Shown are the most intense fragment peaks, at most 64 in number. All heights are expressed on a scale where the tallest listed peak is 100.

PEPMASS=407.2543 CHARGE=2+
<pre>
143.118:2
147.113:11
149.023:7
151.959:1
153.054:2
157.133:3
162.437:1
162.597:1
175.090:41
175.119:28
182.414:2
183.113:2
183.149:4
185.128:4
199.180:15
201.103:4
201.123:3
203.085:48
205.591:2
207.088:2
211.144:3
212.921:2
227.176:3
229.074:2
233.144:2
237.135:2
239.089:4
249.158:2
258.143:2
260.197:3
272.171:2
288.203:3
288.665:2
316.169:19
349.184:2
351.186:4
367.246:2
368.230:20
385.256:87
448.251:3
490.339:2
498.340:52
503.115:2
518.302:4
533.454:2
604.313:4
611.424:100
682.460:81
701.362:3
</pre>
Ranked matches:
- MALLPLR 0.99
Chemical formula: C37H68N10O8S
Calculated mass: 812.4942 Da
Precursor mass error: -0.2 ppm
Share of listed intensity explained: 85%
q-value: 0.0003
From protein: Actin-related protein 2/3 complex subunit 3 (Arpc3, Q9JM76)
Position in protein: 19-25
Measured neutral mass: 812.494 Da
What each peak is: 175.119 = y1; 288.203 = y2; 385.256 = y3; 498.340 = y4; 611.424 = y5; 682.460 = y6; 203.085 = b2; 316.169 = b3; 367.246 = y3-H2O; 368.230 = y3-NH3; 175.090 = a2; 157.133 = int AL-CO; 183.149 = int LP-CO; 185.128 = int AL; 199.180 = int LL-CO; 211.144 = int LP; 227.176 = int LL

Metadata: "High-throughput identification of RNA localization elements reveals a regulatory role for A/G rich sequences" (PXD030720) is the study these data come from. This sample is of Mus musculus origin. Sample details: material: RNA pull-down eluate from differentiated neuronal cell lysate; extract: desthiobiotinylated RNA affinity purification. Digestion was done with trypsin. The spectra were recorded on Q Exactive HF. Note that fragments of known charge are reported as if singly charged.